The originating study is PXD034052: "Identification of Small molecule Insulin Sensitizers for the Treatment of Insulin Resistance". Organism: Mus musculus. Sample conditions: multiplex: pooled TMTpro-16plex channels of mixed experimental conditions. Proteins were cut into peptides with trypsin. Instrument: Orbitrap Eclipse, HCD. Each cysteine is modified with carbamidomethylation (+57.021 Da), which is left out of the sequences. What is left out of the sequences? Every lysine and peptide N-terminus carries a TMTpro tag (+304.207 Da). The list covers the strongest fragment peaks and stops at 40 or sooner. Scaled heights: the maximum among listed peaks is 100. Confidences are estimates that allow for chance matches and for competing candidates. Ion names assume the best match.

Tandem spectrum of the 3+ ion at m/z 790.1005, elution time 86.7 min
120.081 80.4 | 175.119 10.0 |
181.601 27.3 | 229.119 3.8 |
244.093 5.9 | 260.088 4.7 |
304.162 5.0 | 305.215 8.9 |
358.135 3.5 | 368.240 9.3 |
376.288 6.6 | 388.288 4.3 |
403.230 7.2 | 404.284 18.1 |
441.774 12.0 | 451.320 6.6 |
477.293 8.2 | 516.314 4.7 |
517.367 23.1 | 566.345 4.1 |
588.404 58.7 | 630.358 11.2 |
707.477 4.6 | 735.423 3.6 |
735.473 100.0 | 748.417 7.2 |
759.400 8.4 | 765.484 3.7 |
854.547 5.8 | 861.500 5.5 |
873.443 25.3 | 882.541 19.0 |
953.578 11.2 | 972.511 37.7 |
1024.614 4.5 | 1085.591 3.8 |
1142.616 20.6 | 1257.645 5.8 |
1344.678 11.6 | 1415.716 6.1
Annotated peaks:
| m/z | ion |
|---|---|
| 120.081 | Imm-F |
| 175.119 | y1+ |
| 229.119 | VE internal |
| 244.093 | NE internal |
| 260.088 | SDG internal |
| 304.162 | y2+ |
| 305.215 | intact tag |
| 358.135 | NEN internal |
| 376.288 | a1+ |
| 403.230 | y3+ |
| 404.284 | b1+ |
| 516.314 | y4+ |
| 517.367 | b2+ |
| 588.404 | b3+ |
| 630.358 | y5+ |
| 707.477 | a4+ |
| 735.473 | b4+ |
| 759.400 | y6+ |
| 854.547 | a5+ |
| 873.443 | y7+ |
| 882.541 | b5+ |
| 953.578 | b6+ |
| 972.511 | y8+ |
| 1024.614 | b7+ |
| 1085.591 | y9+ |
| 1142.616 | y10+ |
| 1257.645 | y11+ |
| 1344.678 | y12+ |
| 1415.716 | y13+ |
Call: VLAFFAASDGIVNENLVER (confidence 99%)
Matched intensity: 85%
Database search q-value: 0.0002
Taxon: Mus musculus
Neutral mass: 2367.280 Da
Termini: one end was not made by the enzyme
Residues whose order the peaks leave open: none